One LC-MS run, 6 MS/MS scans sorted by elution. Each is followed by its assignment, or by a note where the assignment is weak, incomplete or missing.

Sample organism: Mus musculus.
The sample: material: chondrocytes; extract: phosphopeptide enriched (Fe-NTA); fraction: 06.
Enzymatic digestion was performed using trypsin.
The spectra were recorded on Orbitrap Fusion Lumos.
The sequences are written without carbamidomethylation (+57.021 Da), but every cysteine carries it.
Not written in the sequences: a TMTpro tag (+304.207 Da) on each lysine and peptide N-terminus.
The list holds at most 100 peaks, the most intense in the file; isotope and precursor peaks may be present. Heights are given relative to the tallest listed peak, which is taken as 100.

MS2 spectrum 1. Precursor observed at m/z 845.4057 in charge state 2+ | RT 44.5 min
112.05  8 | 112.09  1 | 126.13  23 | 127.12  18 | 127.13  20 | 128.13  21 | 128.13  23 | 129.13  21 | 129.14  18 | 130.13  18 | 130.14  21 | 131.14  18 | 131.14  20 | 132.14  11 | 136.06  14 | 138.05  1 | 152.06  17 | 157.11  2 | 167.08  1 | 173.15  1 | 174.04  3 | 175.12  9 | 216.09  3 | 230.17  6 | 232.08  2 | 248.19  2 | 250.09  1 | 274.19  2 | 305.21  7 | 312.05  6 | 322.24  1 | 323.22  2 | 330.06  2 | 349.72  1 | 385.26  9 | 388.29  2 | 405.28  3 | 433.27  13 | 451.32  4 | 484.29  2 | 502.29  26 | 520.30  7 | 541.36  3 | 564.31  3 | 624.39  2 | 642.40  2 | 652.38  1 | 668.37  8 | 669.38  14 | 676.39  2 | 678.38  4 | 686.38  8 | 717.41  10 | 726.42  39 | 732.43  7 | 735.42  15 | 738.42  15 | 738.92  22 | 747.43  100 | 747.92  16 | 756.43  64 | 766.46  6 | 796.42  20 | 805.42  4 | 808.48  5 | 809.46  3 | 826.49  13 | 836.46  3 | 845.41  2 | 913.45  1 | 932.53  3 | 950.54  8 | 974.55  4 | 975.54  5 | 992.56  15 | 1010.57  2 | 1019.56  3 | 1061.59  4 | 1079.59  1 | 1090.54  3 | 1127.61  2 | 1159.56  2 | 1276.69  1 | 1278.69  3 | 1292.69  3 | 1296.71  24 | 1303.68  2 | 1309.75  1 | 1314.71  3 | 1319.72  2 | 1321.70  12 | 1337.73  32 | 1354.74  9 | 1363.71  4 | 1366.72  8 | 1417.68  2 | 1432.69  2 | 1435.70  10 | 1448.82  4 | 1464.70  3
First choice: QS[Phospho]PS[Phospho]PSTRPIR - fairly high; QS[Phospho]PSPS[Phospho]TRPIR - very low
Too few site-determining ions to place the modification firmly.
Precursor error: -0.3 ppm
Source protein: Serine/arginine repetitive matrix protein 1 (Srrm1, Q52KI8)
Location: 730-740
Species: Mus musculus
Measured neutral mass: 1688.797 Da
Assignments for the leading candidate: 112.09 Imm-R-NH3, 126.13 reporter, 127.12 reporter, 127.13 reporter, 128.13 reporter, 128.13 reporter, 129.13 reporter, 129.14 reporter, 130.13 reporter, 130.14 reporter, 131.14 reporter, 131.14 reporter, 132.14 reporter, 157.11 y1-H2O, 175.12 y1, 305.21 cleaved tag, 385.26 y3, 405.28 a1, 433.27 b1, 502.29 b2-H3PO4, 541.36 y4, 624.39 y5-H2O, 642.40 y5, 796.42 prec-H3PO4 2+, 808.48 y7-H2O, 809.46 y7-NH3, 826.49 y7, 845.41 prec 2+, 992.56 y9-H3PO4, 1090.54 y9, 1159.56 y10-H3PO4

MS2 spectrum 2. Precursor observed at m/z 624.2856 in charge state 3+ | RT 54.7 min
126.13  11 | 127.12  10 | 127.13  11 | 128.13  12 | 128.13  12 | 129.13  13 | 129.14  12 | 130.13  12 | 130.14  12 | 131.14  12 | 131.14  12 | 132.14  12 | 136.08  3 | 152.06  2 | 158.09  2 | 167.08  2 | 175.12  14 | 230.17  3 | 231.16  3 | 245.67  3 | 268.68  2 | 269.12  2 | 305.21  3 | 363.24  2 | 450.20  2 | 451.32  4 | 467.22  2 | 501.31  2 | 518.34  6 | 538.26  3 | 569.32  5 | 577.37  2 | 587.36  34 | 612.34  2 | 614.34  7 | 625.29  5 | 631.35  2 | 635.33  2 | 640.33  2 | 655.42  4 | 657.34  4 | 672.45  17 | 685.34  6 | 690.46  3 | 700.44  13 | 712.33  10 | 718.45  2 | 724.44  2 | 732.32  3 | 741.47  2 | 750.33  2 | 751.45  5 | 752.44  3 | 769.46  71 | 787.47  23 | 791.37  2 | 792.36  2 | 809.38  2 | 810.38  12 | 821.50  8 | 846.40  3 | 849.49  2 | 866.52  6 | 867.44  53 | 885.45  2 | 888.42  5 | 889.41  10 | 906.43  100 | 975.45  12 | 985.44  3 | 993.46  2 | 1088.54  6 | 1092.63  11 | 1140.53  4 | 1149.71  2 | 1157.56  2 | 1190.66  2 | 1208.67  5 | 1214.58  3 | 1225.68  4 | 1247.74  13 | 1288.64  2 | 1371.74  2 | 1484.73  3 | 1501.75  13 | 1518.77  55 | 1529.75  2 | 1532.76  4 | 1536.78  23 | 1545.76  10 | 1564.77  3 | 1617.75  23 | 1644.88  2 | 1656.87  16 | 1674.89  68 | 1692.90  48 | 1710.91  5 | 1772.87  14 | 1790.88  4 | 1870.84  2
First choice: RGS[Phospho]LS[Phospho]PPSSAYER - high
Precursor error: +0.1 ppm
Source protein: Histone-lysine N-methyltransferase SETD2 (Setd2, E9Q5F9)
Location: 2051-2063
Species: Mus musculus
Measured neutral mass: 1869.835 Da
Assignments: 126.13 reporter, 127.12 reporter, 127.13 reporter, 128.13 reporter, 128.13 reporter, 129.13 reporter, 129.14 reporter, 130.13 reporter, 130.14 reporter, 131.14 reporter, 131.14 reporter, 132.14 reporter, 136.08 Imm-Y, 158.09 y1-NH3, 175.12 y1, 231.16 b1 2+, 305.21 cleaved tag, 450.20 y3-NH3, 467.22 y3, 501.31 b2-NH3, 518.34 b2, 538.26 y4, 587.36 b3-H3PO4, 657.34 a3, 685.34 b3, 700.44 b4-H3PO4, 712.33 y6, 791.37 y7-H2O, 792.36 y7-NH3, 809.38 y7, 867.44 b5-H3PO4, 888.42 y8-H2O, 889.41 y8-NH3, 906.43 y8, 975.45 y9-H3PO4, 1088.54 y10-H3PO4, 1870.84 prec

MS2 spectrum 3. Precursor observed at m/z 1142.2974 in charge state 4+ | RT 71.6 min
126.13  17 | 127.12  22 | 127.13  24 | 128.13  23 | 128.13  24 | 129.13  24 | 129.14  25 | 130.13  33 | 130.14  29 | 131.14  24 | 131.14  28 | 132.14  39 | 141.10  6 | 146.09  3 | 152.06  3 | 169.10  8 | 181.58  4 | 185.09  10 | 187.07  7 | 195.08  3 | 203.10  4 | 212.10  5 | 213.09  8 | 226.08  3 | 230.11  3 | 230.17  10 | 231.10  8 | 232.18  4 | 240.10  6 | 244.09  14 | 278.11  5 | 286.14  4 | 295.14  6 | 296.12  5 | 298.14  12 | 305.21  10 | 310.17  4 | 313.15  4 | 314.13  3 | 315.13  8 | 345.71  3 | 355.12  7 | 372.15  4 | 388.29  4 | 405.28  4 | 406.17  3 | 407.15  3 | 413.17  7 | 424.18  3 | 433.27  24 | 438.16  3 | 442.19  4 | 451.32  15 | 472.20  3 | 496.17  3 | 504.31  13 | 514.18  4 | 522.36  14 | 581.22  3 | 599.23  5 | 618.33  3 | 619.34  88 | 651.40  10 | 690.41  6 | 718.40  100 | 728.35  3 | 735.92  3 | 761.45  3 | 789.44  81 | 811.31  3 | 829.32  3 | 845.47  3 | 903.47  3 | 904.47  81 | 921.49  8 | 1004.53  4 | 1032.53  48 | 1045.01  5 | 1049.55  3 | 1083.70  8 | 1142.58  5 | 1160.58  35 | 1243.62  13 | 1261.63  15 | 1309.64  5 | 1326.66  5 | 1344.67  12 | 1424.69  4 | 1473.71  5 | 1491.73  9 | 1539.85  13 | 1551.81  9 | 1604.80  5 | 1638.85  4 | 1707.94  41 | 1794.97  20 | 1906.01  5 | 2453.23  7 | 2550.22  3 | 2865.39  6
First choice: QADVADQQTTELPAENGETENQSPAS[Phospho]EEEKEAK - high
Precursor error: -3.2 ppm
Source protein: Non-histone chromosomal protein HMG-14 (Hmgn1, P18608)
Location: 62-94
Species: Mus musculus
Measured neutral mass: 4565.160 Da
Assignments: 126.13 reporter, 127.12 reporter, 127.13 reporter, 128.13 reporter, 128.13 reporter, 129.13 reporter, 129.14 reporter, 130.13 reporter, 130.14 reporter, 131.14 reporter, 131.14 reporter, 132.14 reporter, 141.10 int PA-CO, 169.10 int PA, 185.09 int SP, 187.07 int AD, 203.10 int TT, 212.10 int QT-H2O, 213.09 int TE-H2O, 230.11 int QT, 231.10 int TE, 244.09 int DQ, 286.14 int ADV, 295.14 int QSP-H2O, 298.14 int PAE, 305.21 cleaved tag, 313.15 int QSP, 315.13 int ADQ, 372.15 int DQQ, 405.28 a1, 433.27 b1, 451.32 y1, 504.31 b2, 522.36 y2, 619.34 b3, 651.40 y3, 690.41 a4, 718.40 b4, 735.92 y7 2+, 761.45 a5, 789.44 b5, 903.47 y10 2+, 904.47 b6, 1004.53 a7, 1032.53 b7, 1083.70 y4, 1160.58 b8, 1243.62 b9-H2O, 1261.63 b9, 1344.67 b10-H2O, 1473.71 b11-H2O, 1491.73 b11, 1539.85 y8-H3PO4, 1604.80 b12, 1707.94 y10-H3PO4, 1794.97 y11-H3PO4, 2453.23 y17-H3PO4

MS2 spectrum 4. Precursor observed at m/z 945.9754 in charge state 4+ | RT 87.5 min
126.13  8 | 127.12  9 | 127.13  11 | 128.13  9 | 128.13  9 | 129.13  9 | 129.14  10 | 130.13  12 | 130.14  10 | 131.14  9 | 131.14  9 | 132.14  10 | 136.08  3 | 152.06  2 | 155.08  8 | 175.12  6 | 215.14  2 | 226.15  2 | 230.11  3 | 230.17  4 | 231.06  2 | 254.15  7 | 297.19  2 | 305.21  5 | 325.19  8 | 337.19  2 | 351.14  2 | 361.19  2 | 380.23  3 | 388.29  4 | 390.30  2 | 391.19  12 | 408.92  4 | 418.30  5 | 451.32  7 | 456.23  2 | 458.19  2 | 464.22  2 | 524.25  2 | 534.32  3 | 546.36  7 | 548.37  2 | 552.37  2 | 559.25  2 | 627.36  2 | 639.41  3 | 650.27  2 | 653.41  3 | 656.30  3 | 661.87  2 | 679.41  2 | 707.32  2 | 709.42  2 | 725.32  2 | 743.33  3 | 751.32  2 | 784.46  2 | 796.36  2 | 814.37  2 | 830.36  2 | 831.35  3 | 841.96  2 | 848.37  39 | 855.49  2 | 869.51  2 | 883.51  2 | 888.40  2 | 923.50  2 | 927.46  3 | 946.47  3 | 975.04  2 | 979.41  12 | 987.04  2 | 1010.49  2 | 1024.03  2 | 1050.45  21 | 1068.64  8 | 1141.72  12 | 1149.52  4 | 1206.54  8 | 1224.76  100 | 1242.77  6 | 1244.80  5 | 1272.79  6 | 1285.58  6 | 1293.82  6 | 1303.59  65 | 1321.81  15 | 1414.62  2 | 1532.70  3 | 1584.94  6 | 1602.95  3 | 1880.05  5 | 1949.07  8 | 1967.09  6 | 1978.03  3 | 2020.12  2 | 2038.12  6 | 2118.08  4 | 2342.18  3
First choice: LQYKTPPPS[Phospho]YNSALTQPGVAMPTSGDSER - low; LQYKT[Phospho]PPPSYNSALTQPGVAMPTSGDSER - low
Too few site-determining ions to place the modification firmly.
Source protein: UV radiation resistance-associated protein (Uvrag, Q8K245)
Location: 513-541
Species: Mus musculus
Measured neutral mass: 3779.872 Da
Assignments for the leading candidate: 126.13 reporter, 127.12 reporter, 127.13 reporter, 128.13 reporter, 128.13 reporter, 129.13 reporter, 129.14 reporter, 130.13 reporter, 130.14 reporter, 131.14 reporter, 131.14 reporter, 132.14 reporter, 136.08 Imm-Y, 155.08 int PG, 175.12 y1, 215.14 int LT, 230.11 int TQ, 254.15 int PGV, 305.21 cleaved tag, 325.19 int PGVA, 390.30 a1, 391.19 y3, 418.30 b1, 456.23 int PGVAM, 458.19 int PTSGD, 546.36 b2, 650.27 y6, 707.32 y14-H2O 2+, 709.42 b3, 751.32 y7, 830.36 y8-H2O, 831.35 y8-NH3, 841.96 b9-H2O 2+, 848.37 y8, 883.51 b10-H3PO4 2+, 923.50 b10-H2O 2+, 979.41 y9, 1024.03 b12-H2O 2+, 1050.45 y10, 1141.72 b4, 1149.52 y11, 1206.54 y12, 1224.76 b5-H2O, 1242.77 b5, 1285.58 y13-H2O, 1303.59 y13, 1321.81 b6-H2O, 1414.62 y14-NH3, 1532.70 y15, 1602.95 b9-H3PO4, 1880.05 b11-H3PO4, 1967.09 b12-H3PO4, 1978.03 b11, 2038.12 b13-H3PO4, 2118.08 b13-H2O

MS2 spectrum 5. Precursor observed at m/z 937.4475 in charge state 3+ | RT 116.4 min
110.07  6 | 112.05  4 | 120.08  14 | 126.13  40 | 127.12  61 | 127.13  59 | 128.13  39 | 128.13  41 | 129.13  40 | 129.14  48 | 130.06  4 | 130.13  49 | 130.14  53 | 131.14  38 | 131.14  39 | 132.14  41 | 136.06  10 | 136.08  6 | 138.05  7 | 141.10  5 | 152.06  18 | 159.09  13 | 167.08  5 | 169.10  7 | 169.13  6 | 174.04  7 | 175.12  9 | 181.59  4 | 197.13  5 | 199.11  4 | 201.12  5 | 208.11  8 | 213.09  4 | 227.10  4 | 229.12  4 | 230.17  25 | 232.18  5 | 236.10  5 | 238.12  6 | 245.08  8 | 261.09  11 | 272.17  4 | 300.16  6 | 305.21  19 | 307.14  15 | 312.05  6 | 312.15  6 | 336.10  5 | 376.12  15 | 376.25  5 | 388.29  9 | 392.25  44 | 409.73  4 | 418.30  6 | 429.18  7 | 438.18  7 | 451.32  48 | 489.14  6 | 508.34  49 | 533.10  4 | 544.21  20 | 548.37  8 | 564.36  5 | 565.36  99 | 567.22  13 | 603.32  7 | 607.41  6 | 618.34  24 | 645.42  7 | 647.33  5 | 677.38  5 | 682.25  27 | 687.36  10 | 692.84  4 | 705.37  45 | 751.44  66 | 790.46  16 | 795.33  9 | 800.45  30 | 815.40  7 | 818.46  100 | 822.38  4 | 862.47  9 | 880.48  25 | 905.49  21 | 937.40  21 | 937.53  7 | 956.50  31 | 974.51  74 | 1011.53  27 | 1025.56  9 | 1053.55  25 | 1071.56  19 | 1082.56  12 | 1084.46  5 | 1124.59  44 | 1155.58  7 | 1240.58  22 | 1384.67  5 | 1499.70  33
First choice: SPESLSS[Phospho]PAMEDLAMEWGGK - high
Precursor error: +0.2 ppm
Source protein: Microtubule-associated protein 1A (Map1a, Q9QYR6)
Location: 1310-1329
Species: Mus musculus
Measured neutral mass: 2809.321 Da
Assignments: 126.13 reporter, 127.12 reporter, 127.13 reporter, 128.13 reporter, 128.13 reporter, 129.13 reporter, 129.14 reporter, 130.13 reporter, 130.14 reporter, 131.14 reporter, 131.14 reporter, 132.14 reporter, 141.10 int PA-CO, 159.09 Imm-W, 169.10 int PA, 199.11 int PE-CO, 201.12 int SL, 227.10 int PE, 229.12 int DL, 245.08 int ED, 261.09 int ME, 300.16 int DLA, 305.21 cleaved tag, 336.10 int S[Phospho]PA, 376.12 int MED, 392.25 b1, 429.18 int PAME, 451.32 y1, 508.34 y2, 544.21 int PAMED, 565.36 y3, 618.34 b3, 647.33 y9-NH3 2+, 677.38 a4, 687.36 b4-H2O, 705.37 b4, 751.44 y4, 790.46 a5, 800.45 b5-H2O, 818.46 b5, 862.47 y5-H2O, 880.48 y5, 905.49 b6, 974.51 b7-H3PO4, 1011.53 y6, 1071.56 b8-H3PO4, 1082.56 y7, 1240.58 b9

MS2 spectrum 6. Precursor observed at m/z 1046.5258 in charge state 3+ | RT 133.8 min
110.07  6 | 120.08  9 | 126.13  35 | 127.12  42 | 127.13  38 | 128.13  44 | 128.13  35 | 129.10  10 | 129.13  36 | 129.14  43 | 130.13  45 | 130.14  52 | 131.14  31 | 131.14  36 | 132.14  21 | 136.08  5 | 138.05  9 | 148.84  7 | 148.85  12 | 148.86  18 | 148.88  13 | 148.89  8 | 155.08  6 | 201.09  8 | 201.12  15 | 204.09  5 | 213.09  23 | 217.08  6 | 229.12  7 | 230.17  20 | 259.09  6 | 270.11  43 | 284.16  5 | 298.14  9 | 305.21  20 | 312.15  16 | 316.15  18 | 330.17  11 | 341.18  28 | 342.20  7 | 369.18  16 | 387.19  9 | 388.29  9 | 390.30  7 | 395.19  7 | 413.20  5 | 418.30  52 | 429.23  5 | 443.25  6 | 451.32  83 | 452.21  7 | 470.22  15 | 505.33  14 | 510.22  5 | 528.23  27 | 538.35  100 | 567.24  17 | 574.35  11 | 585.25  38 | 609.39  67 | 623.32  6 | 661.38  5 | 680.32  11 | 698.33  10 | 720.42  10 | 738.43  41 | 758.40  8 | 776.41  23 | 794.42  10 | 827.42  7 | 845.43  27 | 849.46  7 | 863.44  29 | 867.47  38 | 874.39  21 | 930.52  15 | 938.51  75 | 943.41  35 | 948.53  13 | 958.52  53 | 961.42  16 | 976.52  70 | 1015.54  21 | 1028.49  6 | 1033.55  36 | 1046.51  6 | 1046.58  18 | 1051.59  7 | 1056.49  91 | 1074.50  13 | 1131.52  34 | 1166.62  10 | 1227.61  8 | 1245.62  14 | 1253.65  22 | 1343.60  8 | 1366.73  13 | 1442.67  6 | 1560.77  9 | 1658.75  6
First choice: LSS[Phospho]SDSIGPDVTDILSDIAEEASK - low; LSSS[Phospho]DSIGPDVTDILSDIAEEASK - very low
Too few site-determining ions to place the modification firmly.
Source protein: Mediator of RNA polymerase II transcription subunit 1 (Med1, Q925J9)
Location: 769-792
Species: Mus musculus
Measured neutral mass: 3136.556 Da
Assignments for the leading candidate: 126.13 reporter, 127.12 reporter, 127.13 reporter, 128.13 reporter, 128.13 reporter, 129.13 reporter, 129.14 reporter, 130.13 reporter, 130.14 reporter, 131.14 reporter, 131.14 reporter, 132.14 reporter, 155.08 int GP, 201.09 int AE, 201.12 int SI, 213.09 int PD, 217.08 int TD, 229.12 int DI, 259.09 int EE, 270.11 int GPD, 298.14 int DSI-H2O, 305.21 cleaved tag, 312.15 int PDV, 316.15 int DSI, 330.17 int TDI, 342.20 int DIL, 369.18 int GPDV, 387.19 int SDIA, 390.30 a1, 413.20 int PDVT, 418.30 b1, 429.23 int VTDI, 443.25 int TDIL, 451.32 y1, 505.33 b2, 528.23 int PDVTD, 538.35 y2, 574.35 b3-H3PO4, 609.39 y3, 661.38 b4-H3PO4, 720.42 y4-H2O, 738.43 y4, 776.41 b5-H3PO4, 849.46 y5-H2O, 863.44 b6-H3PO4, 867.47 y5, 874.39 b5, 938.51 y6, 943.41 b6-H2O, 961.42 b6, 976.52 b7-H3PO4, 1033.55 b8-H3PO4, 1046.51 a7, 1051.59 y7, 1056.49 b7-H2O, 1074.50 b7, 1131.52 b8, 1166.62 y8, 1245.62 b10-H3PO4, 1253.65 y9, 1343.60 b10, 1366.73 y10, 1442.67 b11, 1560.77 b13-H3PO4, 1658.75 b13